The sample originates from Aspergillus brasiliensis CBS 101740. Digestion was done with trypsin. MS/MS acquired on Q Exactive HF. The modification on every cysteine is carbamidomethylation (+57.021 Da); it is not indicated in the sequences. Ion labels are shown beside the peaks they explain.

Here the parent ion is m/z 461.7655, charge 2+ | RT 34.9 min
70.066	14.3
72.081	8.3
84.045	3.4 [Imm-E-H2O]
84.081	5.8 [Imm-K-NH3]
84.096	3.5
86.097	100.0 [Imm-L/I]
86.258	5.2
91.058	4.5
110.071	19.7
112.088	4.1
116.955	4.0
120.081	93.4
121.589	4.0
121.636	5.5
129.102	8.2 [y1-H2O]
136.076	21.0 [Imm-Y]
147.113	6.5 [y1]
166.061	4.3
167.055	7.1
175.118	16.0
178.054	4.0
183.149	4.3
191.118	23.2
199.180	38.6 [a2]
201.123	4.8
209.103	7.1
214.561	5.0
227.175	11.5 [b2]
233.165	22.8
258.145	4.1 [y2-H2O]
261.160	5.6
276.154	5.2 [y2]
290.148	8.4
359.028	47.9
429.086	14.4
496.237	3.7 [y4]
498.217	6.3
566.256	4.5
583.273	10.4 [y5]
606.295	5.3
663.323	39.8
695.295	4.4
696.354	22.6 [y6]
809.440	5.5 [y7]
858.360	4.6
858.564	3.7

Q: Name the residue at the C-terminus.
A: Lysine (K)

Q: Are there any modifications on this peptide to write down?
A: No, none to report.

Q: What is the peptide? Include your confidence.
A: ILLSGYEK
Certainty: 99%
Lower-ranked matches: none found

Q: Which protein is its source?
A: Phosphotransferase (ASPBRDRAFT_136807, A0A1L9U595), residues 238 to 245.

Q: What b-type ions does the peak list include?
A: b2.

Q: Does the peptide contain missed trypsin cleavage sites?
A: Zero missed sites.

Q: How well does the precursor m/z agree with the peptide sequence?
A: The expected m/z is 461.7658, making the error -0.7 ppm.